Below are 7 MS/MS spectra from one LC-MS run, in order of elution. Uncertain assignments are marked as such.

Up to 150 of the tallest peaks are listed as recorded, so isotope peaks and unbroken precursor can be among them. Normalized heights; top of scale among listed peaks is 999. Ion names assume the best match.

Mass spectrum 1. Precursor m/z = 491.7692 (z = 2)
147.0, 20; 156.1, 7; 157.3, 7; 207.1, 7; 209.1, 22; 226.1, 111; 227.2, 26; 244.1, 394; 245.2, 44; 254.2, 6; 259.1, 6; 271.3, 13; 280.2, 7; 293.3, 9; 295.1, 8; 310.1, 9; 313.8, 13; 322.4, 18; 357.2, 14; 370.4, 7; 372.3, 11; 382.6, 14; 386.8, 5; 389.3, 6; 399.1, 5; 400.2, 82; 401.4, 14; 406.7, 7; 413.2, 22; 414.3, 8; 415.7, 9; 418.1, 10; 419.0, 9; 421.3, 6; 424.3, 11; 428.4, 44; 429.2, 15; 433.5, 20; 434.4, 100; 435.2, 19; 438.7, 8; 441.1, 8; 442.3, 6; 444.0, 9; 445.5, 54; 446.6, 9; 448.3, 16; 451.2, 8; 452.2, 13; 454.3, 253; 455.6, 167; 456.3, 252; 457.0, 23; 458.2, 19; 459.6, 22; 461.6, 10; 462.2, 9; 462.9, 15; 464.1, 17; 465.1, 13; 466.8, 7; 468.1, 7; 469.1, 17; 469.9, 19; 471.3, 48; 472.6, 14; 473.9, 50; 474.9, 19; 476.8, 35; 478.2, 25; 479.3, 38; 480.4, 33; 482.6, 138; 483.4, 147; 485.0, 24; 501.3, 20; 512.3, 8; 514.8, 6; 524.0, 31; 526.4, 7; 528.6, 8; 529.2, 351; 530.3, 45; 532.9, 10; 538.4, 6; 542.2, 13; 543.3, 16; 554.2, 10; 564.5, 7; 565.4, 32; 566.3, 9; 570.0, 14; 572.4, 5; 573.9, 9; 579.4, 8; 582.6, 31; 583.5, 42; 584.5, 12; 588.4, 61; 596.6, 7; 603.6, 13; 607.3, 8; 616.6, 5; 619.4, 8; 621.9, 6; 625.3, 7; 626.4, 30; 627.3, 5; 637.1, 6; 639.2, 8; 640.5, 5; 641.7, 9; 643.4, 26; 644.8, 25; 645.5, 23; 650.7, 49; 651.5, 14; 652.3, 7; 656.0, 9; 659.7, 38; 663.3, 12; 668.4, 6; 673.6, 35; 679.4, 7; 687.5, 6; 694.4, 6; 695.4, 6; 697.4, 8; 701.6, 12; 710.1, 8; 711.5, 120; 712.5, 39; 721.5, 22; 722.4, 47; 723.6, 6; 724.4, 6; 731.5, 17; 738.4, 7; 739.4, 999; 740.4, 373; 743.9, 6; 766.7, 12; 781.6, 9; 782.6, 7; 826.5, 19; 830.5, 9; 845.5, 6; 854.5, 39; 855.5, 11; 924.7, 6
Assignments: 226.1 is y2-18, 244.1 is y2, 400.2 is b3, 401.4 is b3 M+1, 454.3 is y4, 482.6 is precursor-18(2+), 529.2 is b4, 530.3 is b4 M+1, 583.5 is y5, 584.5 is y5 M+1, 626.4 is b5, 627.3 is b5 M+1, 711.5 is a6, 721.5 is b6-18, 722.4 is b6-17, 723.6 is b6-17 M+1, 739.4 is b6, 740.4 is b6 M+1
Call: RNQ[+0.9840]EPLPK
Reliability: medium
Not ruled out: RN[+0.9840]QEPLPK (very low)

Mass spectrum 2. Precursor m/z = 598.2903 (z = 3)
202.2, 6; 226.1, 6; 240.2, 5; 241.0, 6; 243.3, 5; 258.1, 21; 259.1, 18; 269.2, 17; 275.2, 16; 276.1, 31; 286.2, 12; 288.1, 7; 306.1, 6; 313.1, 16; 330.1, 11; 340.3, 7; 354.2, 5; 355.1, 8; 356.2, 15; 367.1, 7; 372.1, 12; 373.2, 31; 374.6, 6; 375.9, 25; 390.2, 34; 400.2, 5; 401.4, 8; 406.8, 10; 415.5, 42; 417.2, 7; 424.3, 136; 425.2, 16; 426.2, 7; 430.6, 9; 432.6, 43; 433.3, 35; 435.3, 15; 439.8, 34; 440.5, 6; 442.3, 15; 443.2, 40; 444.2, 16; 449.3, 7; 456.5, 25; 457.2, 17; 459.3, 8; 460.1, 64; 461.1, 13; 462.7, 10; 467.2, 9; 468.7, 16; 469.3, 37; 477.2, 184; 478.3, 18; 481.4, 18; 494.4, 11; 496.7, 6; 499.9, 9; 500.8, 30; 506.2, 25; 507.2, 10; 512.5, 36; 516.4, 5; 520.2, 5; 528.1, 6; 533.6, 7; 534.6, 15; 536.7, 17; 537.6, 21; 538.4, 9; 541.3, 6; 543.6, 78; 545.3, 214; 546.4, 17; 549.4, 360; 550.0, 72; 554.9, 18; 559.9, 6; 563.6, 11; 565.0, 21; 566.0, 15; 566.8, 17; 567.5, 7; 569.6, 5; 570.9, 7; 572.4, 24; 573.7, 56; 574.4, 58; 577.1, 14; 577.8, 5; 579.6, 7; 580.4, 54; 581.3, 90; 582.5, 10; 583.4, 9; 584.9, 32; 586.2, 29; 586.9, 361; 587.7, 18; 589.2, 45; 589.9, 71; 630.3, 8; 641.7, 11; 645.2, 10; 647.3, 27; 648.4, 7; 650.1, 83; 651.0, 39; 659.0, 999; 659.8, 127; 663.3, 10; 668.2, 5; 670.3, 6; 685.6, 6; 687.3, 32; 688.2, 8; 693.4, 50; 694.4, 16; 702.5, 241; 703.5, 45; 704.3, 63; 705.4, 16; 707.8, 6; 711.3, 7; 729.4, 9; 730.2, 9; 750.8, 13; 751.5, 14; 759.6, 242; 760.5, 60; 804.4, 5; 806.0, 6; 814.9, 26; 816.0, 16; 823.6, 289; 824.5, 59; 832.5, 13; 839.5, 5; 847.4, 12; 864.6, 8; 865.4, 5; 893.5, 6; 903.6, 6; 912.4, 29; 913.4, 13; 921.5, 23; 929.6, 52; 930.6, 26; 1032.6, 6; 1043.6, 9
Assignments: 258.1 is y2-18, 373.2 is y3-17, 390.2 is y3, 460.1 is y4-17, 461.1 is y4-17 M+1, 477.2 is y4, 478.3 is y4 M+1, 545.3 is b10(2+), 549.4 is b16(3+), 647.3 is y6, 648.4 is y6 M+1, 650.1 is b13-18(2+), 659.0 is b13(2+), 687.3 is y7-17, 688.2 is y7-17 M+1, 702.5 is b14(2+), 704.3 is y7, 705.4 is y7 M+1, 759.6 is b15(2+), 823.6 is b16(2+), 929.6 is y9, 930.6 is y9 M+1
Call: HSKPTQANPQGGISNQE
Reliability: high
Not ruled out: n/a
Molecular formula: C73H117N25O28
Error: -0.5 ppm

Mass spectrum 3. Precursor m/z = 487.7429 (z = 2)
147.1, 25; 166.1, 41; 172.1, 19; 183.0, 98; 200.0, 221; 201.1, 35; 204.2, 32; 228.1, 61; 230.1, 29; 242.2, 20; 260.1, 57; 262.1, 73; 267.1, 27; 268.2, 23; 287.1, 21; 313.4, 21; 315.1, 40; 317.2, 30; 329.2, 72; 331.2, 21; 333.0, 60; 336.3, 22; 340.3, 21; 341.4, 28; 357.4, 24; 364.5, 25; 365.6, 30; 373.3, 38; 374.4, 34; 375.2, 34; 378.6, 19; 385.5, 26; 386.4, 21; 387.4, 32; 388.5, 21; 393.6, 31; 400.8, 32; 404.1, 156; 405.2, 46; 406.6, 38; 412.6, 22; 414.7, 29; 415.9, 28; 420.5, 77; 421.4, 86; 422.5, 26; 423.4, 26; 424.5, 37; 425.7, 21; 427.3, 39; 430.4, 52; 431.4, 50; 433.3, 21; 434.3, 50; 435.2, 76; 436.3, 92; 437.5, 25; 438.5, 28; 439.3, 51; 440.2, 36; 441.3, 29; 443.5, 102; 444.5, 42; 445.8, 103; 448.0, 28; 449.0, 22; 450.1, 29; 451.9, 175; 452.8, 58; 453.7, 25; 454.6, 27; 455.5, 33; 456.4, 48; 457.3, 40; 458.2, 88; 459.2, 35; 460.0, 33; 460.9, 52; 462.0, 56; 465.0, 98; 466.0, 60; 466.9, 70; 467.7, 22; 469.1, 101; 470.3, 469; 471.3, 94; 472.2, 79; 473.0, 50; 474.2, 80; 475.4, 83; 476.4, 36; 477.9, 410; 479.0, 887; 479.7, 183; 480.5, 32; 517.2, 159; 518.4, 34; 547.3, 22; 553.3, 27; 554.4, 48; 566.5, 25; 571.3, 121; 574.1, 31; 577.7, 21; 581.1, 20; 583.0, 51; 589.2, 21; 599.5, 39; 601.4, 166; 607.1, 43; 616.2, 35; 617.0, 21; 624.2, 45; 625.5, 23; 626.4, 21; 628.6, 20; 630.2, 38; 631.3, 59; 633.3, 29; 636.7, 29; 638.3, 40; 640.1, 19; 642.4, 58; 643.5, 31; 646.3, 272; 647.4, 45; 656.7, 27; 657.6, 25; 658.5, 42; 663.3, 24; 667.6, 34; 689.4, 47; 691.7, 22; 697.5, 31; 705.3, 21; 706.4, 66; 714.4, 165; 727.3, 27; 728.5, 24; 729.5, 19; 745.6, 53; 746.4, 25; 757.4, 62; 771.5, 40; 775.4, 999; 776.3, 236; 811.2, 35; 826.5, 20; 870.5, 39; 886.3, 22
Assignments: no assignments
Call: unidentified

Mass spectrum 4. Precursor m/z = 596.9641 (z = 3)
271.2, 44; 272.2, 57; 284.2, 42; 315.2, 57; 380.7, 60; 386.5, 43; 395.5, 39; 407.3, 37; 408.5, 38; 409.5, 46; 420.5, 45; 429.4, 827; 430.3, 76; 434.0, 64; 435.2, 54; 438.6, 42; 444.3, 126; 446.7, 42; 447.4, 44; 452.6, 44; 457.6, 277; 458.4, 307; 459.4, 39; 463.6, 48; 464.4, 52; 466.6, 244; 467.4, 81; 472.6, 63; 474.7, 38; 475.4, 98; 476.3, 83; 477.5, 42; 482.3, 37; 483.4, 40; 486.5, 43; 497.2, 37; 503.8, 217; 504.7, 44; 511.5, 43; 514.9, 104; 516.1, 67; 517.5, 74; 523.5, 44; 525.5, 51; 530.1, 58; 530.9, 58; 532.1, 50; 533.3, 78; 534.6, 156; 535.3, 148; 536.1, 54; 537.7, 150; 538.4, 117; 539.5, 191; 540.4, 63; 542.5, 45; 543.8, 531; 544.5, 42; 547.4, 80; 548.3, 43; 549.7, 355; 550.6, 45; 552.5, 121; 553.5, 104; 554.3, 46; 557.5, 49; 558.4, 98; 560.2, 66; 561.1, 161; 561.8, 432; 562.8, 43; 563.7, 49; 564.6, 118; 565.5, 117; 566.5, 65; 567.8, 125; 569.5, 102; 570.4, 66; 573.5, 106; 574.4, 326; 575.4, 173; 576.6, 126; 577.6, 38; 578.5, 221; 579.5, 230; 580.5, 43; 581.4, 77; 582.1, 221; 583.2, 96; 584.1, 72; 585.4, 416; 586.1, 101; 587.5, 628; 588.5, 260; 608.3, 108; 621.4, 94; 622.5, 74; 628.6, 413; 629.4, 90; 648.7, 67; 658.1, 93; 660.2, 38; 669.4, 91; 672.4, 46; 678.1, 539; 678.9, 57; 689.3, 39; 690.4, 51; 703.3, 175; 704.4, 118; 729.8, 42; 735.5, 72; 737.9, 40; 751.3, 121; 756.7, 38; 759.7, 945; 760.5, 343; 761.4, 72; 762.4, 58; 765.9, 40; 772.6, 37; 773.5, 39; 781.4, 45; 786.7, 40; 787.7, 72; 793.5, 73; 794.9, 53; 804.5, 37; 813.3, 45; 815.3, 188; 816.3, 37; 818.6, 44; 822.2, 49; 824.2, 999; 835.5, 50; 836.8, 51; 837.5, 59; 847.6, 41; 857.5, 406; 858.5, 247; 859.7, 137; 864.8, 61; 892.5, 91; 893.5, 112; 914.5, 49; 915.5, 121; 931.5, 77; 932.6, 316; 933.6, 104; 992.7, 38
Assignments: 272.2 is b3, 429.4 is y8(2+), 435.2 is b4, 475.4 is y4, 543.8 is b10(2+), 574.4 is y5, 608.3 is b11(2+), 628.6 is y11(2+), 658.1 is b12(2+), 678.1 is y12(2+), 690.4 is b6, 703.3 is y6, 759.7 is y13(2+), 760.5 is y7, 761.4 is y7 M+1, 818.6 is b7, 824.2 is y14(2+), 857.5 is y8, 858.5 is y8 M+1, 932.6 is b8, 933.6 is b8 M+1
Call: AAQ[+0.9840]YVRQNPGEVC[+57.0215]PAK
Reliability: low
Not ruled out: AAQYVRQN[+0.9840]PGEVC[+57.0215]PAK (very low); AAQYVRQ[+0.9840]NPGEVC[+57.0215]PAK (very low)

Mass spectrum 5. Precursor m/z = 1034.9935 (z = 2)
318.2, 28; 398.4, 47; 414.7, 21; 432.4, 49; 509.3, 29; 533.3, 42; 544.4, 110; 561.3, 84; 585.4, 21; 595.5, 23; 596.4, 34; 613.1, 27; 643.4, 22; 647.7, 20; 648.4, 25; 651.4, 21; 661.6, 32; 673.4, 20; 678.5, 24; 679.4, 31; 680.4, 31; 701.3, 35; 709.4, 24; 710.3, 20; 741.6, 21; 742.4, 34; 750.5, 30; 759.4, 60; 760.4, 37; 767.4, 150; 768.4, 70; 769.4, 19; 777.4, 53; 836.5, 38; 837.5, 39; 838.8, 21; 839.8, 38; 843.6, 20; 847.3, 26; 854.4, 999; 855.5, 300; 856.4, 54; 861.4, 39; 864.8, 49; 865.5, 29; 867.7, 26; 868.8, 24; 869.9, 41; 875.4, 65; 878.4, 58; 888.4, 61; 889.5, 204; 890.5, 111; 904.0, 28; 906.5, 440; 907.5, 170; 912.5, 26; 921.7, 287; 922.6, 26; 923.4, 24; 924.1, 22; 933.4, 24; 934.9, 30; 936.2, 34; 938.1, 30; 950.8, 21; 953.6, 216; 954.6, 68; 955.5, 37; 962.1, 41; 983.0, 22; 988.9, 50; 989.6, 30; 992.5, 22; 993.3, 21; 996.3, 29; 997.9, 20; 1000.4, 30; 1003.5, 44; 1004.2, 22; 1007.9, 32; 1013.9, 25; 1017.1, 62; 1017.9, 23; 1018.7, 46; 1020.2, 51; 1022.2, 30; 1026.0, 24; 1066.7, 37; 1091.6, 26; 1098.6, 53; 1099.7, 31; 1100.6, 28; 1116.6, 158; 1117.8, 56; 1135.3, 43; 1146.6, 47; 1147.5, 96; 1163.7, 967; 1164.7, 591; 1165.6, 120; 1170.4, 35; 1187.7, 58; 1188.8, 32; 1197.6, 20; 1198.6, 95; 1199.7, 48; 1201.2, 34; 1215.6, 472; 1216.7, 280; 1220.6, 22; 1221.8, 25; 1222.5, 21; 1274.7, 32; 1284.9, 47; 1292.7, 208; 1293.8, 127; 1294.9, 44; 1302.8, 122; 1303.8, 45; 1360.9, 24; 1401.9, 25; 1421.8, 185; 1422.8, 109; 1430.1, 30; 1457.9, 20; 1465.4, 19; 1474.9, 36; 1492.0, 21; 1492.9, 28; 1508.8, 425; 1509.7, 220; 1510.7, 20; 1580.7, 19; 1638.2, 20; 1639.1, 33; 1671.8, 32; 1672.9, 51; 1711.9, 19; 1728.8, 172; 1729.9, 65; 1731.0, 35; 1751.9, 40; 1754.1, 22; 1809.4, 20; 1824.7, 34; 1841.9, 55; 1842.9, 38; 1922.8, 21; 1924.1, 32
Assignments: 318.2 is y3, 398.4 is b4, 432.4 is y4, 561.3 is b5, 595.5 is y5, 648.4 is b6, 759.4 is b7-18, 767.4 is y7, 768.4 is y7 M+1, 777.4 is b7, 854.4 is y8, 855.5 is y8 M+1, 878.4 is a8, 888.4 is b8-18, 906.5 is b8, 907.5 is b8 M+1, 921.7 is y17(2+), 953.6 is y9, 954.6 is y9 M+1, 1003.5 is b9, 1066.7 is y10, 1098.6 is b10-18, 1099.7 is b10-18 M+1, 1116.6 is b10, 1117.8 is b10 M+1, 1146.6 is y11-17, 1163.7 is y11, 1164.7 is y11 M+1, 1187.7 is a11, 1197.6 is b11-18, 1198.6 is b11-17, 1199.7 is b11-17 M+1, 1215.6 is b11, 1216.7 is b11 M+1, 1292.7 is y12, 1293.8 is y12 M+1, 1302.8 is b12, 1303.8 is b12 M+1, 1421.8 is y13, 1422.8 is y13 M+1, 1474.9 is b14, 1508.8 is y14, 1509.7 is y14 M+1, 1671.8 is y15, 1728.8 is y16, 1729.9 is y16 M+1, 1751.9 is b16, 1841.9 is y17, 1842.9 is y17 M+1
Call: [+57.0215]-GILGYSEEPLVSGDYNGNK
Reliability: medium
Not ruled out: n/a

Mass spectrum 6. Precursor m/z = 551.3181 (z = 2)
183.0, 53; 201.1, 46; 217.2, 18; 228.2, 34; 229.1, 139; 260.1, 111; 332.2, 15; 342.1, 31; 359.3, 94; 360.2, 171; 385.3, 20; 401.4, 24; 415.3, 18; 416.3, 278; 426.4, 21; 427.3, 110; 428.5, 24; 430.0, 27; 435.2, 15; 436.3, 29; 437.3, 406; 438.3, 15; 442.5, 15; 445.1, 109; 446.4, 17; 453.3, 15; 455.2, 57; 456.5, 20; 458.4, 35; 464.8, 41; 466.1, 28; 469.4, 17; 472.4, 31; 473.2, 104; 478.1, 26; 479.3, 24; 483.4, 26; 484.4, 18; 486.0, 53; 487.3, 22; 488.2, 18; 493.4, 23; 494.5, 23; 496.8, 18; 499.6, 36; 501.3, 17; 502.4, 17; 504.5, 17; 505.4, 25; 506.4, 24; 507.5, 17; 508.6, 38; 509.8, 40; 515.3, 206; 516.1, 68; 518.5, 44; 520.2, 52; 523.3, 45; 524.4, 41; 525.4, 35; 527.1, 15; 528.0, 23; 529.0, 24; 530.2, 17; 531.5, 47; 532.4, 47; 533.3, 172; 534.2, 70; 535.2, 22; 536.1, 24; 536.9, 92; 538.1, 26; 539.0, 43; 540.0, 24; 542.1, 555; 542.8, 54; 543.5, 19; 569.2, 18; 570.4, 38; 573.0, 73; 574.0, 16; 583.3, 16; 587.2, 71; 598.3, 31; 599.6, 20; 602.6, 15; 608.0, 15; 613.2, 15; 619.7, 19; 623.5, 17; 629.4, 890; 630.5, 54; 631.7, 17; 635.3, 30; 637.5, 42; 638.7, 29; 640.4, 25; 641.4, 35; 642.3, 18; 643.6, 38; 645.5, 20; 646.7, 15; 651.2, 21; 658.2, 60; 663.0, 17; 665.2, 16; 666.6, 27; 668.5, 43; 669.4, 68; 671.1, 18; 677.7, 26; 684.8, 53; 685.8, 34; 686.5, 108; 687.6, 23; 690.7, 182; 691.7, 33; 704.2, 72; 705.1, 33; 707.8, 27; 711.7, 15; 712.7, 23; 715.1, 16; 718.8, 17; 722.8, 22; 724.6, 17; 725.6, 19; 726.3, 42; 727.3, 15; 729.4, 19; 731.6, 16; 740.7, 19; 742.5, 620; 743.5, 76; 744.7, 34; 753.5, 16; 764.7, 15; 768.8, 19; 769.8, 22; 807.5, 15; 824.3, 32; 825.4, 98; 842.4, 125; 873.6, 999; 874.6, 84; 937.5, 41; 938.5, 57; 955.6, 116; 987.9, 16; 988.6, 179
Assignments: 201.1 is a2, 229.1 is b2, 260.1 is y2, 342.1 is b3-18, 359.3 is y3, 360.2 is b3, 416.3 is y4, 437.3 is y8(2+), 455.2 is b4-18, 473.2 is b4, 515.3 is y5, 516.1 is y5 M+1, 542.1 is precursor-18(2+), 570.4 is b5-17, 587.2 is b5, 629.4 is y6, 630.5 is y6 M+1, 669.4 is b6-17, 686.5 is b6, 687.6 is b6 M+1, 726.3 is b7-17, 727.3 is b7-17 M+1, 742.5 is y7, 825.4 is b8-17, 842.4 is b8, 873.6 is y8, 874.6 is y8 M+1, 937.5 is b9-18, 938.5 is b9-17, 955.6 is b9, 988.6 is y9
Call: LN[+0.9840]MLNVGVIK
Reliability: high
Not ruled out: n/a
Molecular formula: C49H88N12O14S
Error: -4.3 ppm

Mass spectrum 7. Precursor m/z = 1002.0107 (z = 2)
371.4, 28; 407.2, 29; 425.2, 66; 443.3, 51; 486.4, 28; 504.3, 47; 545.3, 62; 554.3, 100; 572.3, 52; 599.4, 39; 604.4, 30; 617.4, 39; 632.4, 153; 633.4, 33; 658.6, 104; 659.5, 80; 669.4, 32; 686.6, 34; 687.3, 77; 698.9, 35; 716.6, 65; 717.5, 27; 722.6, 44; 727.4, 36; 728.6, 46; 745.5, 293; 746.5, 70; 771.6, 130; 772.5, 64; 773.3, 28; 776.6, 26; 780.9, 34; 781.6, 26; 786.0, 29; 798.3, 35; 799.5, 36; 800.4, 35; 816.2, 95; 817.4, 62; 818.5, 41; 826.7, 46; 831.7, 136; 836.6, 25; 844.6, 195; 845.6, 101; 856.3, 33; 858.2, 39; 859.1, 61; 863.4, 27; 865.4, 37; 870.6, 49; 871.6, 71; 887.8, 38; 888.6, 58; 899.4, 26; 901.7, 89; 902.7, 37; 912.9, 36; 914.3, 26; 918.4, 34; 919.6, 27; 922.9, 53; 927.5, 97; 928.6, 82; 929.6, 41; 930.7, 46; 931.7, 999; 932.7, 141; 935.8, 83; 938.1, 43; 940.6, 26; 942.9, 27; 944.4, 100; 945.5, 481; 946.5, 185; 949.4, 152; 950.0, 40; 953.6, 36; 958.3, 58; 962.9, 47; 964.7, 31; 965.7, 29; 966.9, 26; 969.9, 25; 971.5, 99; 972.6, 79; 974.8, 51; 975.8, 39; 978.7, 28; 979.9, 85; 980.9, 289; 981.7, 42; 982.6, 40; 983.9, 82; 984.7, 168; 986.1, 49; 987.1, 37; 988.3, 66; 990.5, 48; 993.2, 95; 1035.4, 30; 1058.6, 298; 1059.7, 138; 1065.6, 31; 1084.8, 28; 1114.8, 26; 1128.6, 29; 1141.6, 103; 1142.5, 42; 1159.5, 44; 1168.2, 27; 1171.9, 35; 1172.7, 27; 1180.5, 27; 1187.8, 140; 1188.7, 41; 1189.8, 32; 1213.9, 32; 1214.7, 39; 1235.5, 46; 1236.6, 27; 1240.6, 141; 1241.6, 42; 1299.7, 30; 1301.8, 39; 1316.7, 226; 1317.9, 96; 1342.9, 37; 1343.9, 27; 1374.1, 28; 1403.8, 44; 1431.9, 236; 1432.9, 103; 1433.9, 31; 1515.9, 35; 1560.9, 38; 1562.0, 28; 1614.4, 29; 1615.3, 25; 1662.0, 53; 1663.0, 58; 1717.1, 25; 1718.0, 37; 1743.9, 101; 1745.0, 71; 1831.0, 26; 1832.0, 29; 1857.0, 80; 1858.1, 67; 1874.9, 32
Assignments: 443.3 is b4, 545.3 is y4, 554.3 is b5-18, 572.3 is b5, 632.4 is y5, 633.4 is y5 M+1, 669.4 is b6-18, 687.3 is b6, 745.5 is y6, 746.5 is y6 M+1, 798.3 is b7-18, 816.2 is b7, 817.4 is b7 M+1, 826.7 is y7-18, 831.7 is y14(2+), 844.6 is y7, 845.6 is y7 M+1, 927.5 is b8-18 or y8-18, 931.7 is y16(2+), 945.5 is b8 or y8, 993.2 is precursor-18(2+), 1058.6 is b9 or y9, 1141.6 is b10-18, 1142.5 is b10-18 M+1, 1159.5 is b10, 1187.8 is y10, 1188.7 is y10 M+1, 1240.6 is b11-18, 1241.6 is b11-18 M+1, 1299.7 is y11-17, 1316.7 is y11, 1317.9 is y11 M+1, 1431.9 is y12, 1432.9 is y12 M+1, 1560.9 is y13, 1562.0 is y13 M+1, 1662.0 is y14, 1663.0 is y14 M+1, 1743.9 is b15, 1745.0 is b15 M+1, 1857.0 is b16, 1858.1 is b16 M+1
Call: [+26.0157]-DSLTEDEELTVLSRELK
Reliability: fairly high
Not ruled out: n/a
Error: -1.9 ppm

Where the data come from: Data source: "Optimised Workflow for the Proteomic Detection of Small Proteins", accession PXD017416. Derived from Bacillus subtilis subsp. subtilis str. 168. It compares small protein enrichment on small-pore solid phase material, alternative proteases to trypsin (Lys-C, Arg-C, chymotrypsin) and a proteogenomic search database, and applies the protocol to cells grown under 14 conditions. Conditions of this sample: strain: 168 trp+; material: cells (intracellular proteins); extract: Lys-C digest; method: LTQ Orbitrap Elite, CID. enzyme=trypsin. The data were collected using CID fragmentation. Expect fragment mass errors of up to 0.5 m/z.